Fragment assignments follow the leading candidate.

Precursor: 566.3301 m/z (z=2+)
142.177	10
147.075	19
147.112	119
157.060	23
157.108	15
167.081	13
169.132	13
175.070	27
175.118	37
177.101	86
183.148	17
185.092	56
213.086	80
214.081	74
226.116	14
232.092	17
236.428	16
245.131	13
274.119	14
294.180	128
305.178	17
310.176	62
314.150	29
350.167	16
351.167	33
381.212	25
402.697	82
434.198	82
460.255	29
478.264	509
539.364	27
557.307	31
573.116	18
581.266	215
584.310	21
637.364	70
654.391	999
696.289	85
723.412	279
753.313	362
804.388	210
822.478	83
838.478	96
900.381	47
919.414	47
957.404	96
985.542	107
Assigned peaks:
y1 147.112
internal PS-H2O 167.081
internal PS 185.092
internal DP 213.086
y2 294.180
y3 381.212
y4-H2O 460.255
y4 478.264
b5 539.364
b6-NH3 637.364
b6 654.391
b8 838.478
b9 985.542
Ranking:
- RVVALDPSFK | very high, 99%
Modified residues: none
Elemental formula: C52H86N14O14
Precursor mass error: +0.8 ppm
Explained intensity: 51%
Bonds covered: 5 of 9
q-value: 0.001
Protein: Alpha,alpha-trehalose-phosphate synthase [UDP-forming] 5 (TPS5, O23617)
Taxon: Arabidopsis thaliana
Measured neutral mass: 1130.646 Da
Residues whose order the peaks leave open: R1-L5

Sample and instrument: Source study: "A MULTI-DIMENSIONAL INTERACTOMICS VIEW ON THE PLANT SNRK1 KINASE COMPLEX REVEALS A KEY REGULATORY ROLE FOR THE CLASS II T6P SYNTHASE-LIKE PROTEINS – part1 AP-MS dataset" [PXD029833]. Taxon: Arabidopsis thaliana. Proteins were cut into peptides with trypsin.